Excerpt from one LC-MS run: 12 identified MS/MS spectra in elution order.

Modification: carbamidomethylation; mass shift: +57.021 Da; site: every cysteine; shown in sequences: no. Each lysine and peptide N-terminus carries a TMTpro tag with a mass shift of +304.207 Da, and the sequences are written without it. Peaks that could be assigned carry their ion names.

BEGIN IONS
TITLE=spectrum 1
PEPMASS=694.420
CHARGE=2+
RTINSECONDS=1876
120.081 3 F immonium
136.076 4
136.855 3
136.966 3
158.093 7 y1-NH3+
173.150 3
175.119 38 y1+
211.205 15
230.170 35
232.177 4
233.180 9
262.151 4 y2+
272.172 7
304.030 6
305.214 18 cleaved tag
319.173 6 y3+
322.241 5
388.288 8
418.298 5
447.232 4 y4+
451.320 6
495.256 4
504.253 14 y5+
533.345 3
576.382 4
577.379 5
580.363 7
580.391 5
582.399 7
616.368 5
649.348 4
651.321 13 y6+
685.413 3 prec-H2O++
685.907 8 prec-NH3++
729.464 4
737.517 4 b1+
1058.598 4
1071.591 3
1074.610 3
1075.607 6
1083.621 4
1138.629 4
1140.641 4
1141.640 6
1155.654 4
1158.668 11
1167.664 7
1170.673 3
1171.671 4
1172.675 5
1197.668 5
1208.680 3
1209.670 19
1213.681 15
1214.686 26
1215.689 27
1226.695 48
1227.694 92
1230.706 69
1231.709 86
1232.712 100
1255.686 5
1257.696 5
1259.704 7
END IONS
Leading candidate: KFGQGSR
Confidence: highly likely

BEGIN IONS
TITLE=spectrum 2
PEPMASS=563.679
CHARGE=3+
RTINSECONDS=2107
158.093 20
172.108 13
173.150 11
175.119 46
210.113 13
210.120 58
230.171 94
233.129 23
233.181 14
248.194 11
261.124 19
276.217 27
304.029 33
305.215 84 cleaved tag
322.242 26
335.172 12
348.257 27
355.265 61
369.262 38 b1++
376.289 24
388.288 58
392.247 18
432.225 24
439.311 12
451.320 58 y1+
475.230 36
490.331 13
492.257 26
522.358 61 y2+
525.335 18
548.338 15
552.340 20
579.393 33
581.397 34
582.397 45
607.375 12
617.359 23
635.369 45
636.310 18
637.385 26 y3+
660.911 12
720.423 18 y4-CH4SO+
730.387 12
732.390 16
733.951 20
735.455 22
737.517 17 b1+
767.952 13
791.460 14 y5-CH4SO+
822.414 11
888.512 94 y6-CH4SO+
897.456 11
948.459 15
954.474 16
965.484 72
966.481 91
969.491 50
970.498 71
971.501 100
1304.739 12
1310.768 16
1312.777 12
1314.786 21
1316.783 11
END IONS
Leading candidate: KPAM[+15.9949]DAK
Confidence: highly likely

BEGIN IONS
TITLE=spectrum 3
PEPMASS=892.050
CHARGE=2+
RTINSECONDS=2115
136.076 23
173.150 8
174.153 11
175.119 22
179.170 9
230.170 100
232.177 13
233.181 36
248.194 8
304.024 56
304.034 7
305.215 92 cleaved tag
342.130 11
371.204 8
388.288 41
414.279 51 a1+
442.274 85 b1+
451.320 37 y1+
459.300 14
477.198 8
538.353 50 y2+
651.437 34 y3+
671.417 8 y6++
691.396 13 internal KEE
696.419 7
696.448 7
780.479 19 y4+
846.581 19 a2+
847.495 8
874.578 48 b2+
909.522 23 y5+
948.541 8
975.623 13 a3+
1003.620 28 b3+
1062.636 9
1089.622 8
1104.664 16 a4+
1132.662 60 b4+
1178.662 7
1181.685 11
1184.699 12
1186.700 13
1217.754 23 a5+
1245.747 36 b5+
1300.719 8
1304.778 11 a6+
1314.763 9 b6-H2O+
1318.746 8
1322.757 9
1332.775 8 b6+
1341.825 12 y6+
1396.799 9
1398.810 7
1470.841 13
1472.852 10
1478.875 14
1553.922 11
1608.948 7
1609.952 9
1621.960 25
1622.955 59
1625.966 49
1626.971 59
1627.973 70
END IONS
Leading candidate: HKEELSK
Confidence: almost certain

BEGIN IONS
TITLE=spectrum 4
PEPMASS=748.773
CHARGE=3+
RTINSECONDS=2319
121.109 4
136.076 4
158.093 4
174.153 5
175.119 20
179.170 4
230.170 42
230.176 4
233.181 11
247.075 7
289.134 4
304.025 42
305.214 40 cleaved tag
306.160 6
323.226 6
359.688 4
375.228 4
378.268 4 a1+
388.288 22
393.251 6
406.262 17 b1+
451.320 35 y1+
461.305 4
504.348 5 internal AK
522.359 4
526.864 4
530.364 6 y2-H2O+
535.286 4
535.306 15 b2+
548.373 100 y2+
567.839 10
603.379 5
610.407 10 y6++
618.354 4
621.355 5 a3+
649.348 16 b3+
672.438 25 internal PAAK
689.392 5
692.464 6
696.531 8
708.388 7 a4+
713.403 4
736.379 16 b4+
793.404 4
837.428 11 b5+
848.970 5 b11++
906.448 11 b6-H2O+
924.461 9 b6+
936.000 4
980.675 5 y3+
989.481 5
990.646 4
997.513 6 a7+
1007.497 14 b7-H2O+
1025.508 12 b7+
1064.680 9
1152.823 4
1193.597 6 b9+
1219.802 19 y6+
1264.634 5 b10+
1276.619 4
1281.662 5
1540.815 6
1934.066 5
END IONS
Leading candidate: TENSTSTPAAKPK
Confidence: almost certain

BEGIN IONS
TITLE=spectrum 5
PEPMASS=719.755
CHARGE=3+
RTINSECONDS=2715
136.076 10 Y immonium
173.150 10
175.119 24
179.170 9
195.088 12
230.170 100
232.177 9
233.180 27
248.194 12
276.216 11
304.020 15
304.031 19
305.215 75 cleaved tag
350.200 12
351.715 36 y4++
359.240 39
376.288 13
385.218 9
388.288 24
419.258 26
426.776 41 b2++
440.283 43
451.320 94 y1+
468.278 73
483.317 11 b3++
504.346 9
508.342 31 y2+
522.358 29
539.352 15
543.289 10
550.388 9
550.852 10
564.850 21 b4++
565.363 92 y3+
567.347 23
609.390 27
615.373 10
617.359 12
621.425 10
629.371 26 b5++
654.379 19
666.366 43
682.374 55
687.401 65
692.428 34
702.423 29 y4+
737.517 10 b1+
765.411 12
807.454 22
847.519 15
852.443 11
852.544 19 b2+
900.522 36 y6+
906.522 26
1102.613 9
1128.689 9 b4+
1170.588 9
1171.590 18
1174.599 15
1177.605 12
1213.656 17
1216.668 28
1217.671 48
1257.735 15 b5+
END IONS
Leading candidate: KDLYEPTHGGK
Confidence: almost certain

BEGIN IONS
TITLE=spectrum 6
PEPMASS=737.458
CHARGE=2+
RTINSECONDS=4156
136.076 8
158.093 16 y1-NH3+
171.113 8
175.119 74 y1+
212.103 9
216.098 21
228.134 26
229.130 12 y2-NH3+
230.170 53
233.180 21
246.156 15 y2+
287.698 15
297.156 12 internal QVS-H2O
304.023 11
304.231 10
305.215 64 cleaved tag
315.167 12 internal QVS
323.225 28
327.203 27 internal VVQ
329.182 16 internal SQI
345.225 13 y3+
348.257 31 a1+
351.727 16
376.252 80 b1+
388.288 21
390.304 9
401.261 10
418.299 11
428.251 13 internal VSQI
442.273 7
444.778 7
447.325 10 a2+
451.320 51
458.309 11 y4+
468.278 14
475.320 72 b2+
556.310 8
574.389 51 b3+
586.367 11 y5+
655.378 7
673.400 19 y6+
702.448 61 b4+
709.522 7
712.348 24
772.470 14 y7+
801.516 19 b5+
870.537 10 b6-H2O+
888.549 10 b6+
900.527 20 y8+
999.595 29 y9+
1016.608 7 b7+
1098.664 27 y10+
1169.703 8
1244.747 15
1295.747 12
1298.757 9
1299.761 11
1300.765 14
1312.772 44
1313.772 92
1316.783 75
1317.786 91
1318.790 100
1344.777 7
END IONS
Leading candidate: AVVQVSQIVAR
Confidence: almost certain

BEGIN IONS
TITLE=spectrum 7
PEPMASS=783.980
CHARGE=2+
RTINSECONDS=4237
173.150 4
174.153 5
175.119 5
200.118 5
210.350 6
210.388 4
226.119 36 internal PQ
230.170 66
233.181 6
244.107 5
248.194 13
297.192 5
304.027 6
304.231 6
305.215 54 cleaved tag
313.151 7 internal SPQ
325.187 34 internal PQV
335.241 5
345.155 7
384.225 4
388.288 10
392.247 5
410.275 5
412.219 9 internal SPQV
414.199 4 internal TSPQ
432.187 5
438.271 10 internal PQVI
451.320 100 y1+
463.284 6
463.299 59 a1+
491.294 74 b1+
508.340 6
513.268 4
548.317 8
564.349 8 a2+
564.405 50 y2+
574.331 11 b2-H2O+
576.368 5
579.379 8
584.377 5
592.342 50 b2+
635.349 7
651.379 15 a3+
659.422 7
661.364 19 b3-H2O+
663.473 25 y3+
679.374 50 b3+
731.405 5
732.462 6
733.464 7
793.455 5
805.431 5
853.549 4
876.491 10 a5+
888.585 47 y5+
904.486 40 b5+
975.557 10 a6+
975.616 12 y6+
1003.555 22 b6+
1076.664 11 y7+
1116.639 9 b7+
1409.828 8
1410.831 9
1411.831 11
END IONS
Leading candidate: WTSPQVIK
Confidence: almost certain

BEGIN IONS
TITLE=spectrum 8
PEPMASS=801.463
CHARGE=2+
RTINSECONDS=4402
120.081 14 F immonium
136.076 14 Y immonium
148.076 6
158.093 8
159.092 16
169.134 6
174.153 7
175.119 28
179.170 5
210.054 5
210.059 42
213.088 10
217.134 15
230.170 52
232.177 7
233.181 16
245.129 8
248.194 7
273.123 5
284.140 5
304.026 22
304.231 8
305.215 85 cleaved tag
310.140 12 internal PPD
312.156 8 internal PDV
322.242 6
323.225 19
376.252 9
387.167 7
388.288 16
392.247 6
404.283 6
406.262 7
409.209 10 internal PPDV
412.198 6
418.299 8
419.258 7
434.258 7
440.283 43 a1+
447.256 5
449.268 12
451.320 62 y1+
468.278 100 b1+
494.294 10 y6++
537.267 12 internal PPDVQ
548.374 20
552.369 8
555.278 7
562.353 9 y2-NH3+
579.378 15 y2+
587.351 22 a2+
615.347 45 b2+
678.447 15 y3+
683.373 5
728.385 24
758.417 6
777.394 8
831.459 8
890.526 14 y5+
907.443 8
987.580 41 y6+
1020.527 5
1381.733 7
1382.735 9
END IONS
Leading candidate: YFPPDVQK
Confidence: almost certain

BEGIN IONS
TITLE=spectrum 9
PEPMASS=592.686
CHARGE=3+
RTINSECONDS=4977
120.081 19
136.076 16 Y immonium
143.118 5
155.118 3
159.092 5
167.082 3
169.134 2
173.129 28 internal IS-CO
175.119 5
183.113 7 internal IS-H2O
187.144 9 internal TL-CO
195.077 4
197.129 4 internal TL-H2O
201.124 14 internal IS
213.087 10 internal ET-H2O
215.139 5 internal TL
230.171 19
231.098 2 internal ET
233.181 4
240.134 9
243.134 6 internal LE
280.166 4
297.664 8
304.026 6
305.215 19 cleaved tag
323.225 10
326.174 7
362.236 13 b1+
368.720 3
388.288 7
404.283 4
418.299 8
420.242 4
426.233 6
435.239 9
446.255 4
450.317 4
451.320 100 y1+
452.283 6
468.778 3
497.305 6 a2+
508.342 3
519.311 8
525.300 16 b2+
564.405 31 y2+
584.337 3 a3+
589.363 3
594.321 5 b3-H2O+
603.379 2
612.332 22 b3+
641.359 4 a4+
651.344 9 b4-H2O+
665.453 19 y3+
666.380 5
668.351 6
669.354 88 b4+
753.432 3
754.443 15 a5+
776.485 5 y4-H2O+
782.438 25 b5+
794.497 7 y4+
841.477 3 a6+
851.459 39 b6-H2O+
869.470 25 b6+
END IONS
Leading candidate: GYSGISLETLK
Confidence: almost certain

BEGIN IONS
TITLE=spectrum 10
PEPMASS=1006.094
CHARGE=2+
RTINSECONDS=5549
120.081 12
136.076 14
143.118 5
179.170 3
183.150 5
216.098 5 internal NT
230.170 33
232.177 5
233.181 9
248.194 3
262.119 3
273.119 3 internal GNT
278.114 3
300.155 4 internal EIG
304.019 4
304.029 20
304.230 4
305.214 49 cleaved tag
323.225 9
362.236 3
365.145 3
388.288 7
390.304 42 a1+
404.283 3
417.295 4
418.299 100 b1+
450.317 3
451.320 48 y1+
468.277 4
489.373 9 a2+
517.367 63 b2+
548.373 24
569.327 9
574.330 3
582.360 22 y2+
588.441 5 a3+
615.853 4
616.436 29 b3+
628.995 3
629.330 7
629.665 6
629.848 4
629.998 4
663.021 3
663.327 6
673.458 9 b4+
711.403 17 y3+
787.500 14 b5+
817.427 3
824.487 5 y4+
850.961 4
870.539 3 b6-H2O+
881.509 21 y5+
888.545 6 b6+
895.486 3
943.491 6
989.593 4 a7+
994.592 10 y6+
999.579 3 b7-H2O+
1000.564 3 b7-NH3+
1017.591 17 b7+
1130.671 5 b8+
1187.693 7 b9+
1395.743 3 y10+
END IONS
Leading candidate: LVVGNTEIGIEMK
Confidence: almost certain

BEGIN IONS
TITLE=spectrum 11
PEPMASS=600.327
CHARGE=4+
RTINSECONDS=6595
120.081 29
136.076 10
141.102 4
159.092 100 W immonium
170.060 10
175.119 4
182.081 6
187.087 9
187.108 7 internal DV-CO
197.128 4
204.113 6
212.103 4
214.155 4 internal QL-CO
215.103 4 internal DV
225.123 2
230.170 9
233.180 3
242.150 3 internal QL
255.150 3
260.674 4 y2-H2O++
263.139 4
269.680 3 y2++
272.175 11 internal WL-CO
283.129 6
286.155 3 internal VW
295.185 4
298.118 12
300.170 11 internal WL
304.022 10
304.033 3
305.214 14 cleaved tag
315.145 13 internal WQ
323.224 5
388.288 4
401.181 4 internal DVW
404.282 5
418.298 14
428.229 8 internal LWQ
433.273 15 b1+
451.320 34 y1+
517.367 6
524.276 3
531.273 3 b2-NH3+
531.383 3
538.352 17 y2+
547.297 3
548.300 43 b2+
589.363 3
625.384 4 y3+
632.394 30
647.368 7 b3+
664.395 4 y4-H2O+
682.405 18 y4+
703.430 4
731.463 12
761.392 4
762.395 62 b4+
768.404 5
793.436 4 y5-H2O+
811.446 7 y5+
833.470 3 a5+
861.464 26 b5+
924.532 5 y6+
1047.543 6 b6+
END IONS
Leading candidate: QDVDVWLWQLEGSSK
Confidence: almost certain

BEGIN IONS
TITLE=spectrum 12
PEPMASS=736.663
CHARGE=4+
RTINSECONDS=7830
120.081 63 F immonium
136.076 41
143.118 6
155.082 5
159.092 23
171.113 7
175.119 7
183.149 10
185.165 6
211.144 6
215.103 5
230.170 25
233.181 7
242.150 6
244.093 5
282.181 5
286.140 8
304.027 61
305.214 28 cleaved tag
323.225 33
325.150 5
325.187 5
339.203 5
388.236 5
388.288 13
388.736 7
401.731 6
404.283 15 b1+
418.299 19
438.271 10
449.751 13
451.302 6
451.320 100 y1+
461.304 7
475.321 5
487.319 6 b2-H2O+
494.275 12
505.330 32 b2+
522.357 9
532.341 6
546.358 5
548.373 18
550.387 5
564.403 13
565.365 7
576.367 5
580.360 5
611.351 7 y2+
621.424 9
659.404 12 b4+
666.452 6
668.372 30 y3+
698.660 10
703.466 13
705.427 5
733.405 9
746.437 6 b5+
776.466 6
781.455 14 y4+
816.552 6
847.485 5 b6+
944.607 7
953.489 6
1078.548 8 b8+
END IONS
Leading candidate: VTPGSTCAVFGLGGVGLSVVIGCK
Confidence: highly likely

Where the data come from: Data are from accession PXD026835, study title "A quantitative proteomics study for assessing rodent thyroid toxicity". The biological source of the sample is Rattus norvegicus. Tissue lysed in RIPA buffer with inhibitors; SP3 digestion with trypsin; TMTpro 16-plex labelling; two fractions; nano-LC (UltiMate 3000, NanoMate ESI) on Q Exactive HF, top-15 data-dependent acquisition. Sample details: strain: Wistar (RjHan:WI), male; material: liver; fraction: 1. The proteins underwent trypsin digestion. Acquisition: HCD on Q Exactive HF.